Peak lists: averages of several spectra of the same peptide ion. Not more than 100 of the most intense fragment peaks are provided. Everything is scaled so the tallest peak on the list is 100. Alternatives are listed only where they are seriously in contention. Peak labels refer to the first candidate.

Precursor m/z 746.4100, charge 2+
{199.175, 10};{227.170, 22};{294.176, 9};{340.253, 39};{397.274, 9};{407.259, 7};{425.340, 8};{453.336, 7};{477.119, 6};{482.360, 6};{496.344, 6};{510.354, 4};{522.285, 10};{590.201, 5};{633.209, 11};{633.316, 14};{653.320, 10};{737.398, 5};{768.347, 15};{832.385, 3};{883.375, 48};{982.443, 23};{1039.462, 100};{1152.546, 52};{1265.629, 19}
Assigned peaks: y2 +FK = 294.176, y3 +I = 407.259, y4 +D = 522.285, y5 +M = 653.320, y6 +D = 768.347, y7 +D = 883.375, y8 +V = 982.443, y9 +G = 1039.462, y10 +L = 1152.546, y11 +L = 1265.629, y11 2+ = 633.316, b2 +LL = 227.170, b3 +L = 340.253, b4 +L = 453.336, b5 +G = 510.354, a2 = 199.175, a4 = 425.340, a5 = 482.360, precursor-H2O 2+ = 737.398, internal LLLG = 397.274, internal DDMD = 477.119
Suggested sequence: LLLLGVDDMDIFK
Est. probability: 99%
Mods: none
Cleavages seen: 10 of 12
Stretches of unproven order: F12-K13

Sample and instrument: The analysed material came from Zea mays. Which fragmentation method? CID.